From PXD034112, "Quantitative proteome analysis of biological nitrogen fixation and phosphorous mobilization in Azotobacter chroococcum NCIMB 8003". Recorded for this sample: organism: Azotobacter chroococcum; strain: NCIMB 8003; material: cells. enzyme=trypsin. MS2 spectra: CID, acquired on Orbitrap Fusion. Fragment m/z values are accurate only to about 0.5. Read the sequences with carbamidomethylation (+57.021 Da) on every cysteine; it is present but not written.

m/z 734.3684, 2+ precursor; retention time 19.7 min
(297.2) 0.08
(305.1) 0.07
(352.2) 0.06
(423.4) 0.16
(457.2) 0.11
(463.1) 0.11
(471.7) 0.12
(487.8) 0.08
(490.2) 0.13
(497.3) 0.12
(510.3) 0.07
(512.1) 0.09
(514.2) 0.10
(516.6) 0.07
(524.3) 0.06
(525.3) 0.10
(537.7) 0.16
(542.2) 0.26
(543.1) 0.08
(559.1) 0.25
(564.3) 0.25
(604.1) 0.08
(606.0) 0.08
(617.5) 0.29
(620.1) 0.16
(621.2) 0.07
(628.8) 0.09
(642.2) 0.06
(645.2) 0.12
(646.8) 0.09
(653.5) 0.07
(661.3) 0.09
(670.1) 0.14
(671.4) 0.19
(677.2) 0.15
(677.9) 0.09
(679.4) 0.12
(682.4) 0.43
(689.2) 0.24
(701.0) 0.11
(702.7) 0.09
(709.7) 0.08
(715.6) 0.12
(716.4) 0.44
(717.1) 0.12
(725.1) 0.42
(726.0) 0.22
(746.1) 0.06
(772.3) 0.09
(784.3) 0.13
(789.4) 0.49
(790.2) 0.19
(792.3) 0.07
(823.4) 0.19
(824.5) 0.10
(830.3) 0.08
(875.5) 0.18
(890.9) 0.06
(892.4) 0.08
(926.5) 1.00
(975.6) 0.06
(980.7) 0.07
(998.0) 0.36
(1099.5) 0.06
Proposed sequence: SFVHAHGSSTPANR (highly likely, 90%)
Mods: none
Molecular formula: C62H94N22O20
Monoisotopic mass: 1466.7015 Da
Explained intensity: 35%
Ions assigned:
(297.2) 0.08 none
(305.1) 0.07 none
(352.2) 0.06 none
(423.4) 0.16 none
(457.2) 0.11 y4
(463.1) 0.11 none
(471.7) 0.12 none
(487.8) 0.08 none
(490.2) 0.13 none
(497.3) 0.12 none
(510.3) 0.07 none
(512.1) 0.09 none
(514.2) 0.10 a5
(516.6) 0.07 none
(524.3) 0.06 b5-18
(525.3) 0.10 none
(537.7) 0.16 none
(542.2) 0.26 b5
(543.1) 0.08 b5 isotope
(559.1) 0.25 none
(564.3) 0.25 none
(604.1) 0.08 none
(606.0) 0.08 none
(617.5) 0.29 y12^2+
(620.1) 0.16 none
(621.2) 0.07 none
(628.8) 0.09 none
(642.2) 0.06 none
(645.2) 0.12 y6
(646.8) 0.09 none
(653.5) 0.07 none
(661.3) 0.09 b6-18
(670.1) 0.14 none
(671.4) 0.19 none
(677.2) 0.15 none
(677.9) 0.09 none
(679.4) 0.12 b6
(682.4) 0.43 none
(689.2) 0.24 none
(701.0) 0.11 none
(702.7) 0.09 none
(709.7) 0.08 none
(715.6) 0.12 none
(716.4) 0.44 none
(717.1) 0.12 none
(725.1) 0.42 prec-18^2+
(726.0) 0.22 none
(746.1) 0.06 none
(772.3) 0.09 none
(784.3) 0.13 none
(789.4) 0.49 y8
(790.2) 0.19 none
(792.3) 0.07 none
(823.4) 0.19 b8
(824.5) 0.10 b8 isotope
(830.3) 0.08 none
(875.5) 0.18 none
(890.9) 0.06 none
(892.4) 0.08 b9-18
(926.5) 1.00 y9
(975.6) 0.06 none
(980.7) 0.07 none
(998.0) 0.36 none
(1099.5) 0.06 none